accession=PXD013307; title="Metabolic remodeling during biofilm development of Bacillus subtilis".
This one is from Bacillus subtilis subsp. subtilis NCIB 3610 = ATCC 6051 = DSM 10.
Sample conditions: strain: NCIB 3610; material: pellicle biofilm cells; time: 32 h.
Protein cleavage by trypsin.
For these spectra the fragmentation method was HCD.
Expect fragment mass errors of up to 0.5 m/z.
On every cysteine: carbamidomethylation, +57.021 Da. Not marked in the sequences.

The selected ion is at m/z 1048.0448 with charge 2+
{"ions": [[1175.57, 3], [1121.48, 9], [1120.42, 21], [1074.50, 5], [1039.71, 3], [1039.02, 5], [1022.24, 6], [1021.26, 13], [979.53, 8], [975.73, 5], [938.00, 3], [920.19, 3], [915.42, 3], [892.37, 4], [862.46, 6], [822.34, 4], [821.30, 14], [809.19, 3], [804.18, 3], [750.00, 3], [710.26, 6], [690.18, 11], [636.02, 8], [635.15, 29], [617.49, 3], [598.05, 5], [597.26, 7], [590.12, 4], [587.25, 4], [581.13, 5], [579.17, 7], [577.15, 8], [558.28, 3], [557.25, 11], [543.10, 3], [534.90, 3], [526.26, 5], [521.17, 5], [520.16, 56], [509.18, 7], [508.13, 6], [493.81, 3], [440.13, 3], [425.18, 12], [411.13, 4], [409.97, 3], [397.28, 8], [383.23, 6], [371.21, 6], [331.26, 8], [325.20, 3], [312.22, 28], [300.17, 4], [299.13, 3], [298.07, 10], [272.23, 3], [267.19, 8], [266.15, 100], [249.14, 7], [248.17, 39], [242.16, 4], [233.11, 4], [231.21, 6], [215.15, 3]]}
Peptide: HKPVDITAIVTVADDGGSSGR
Est. probability: 99%
Formula: C88H147N27O32 | Bonds covered: 10 of 20 | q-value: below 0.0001 | Protein match: Gluconeogenesis factor (mgfK, O06974) | Taxon: Bacillus subtilis
Marked peaks: b2-H2O = 248.17; b2 = 266.15; y6 = 520.16; y6 M+1 = 521.17; b5 = 577.15; y7 = 635.15; y7 M+1 = 636.02; b6 = 690.18; y9-NH3 = 804.18; y9 = 821.30; y9 M+1 = 822.34; b8 = 862.46; y10 = 920.19; y11 = 1021.26; y11 M+1 = 1022.24; b10 = 1074.50; y12 = 1120.42; y12 M+1 = 1121.48; b11 = 1175.57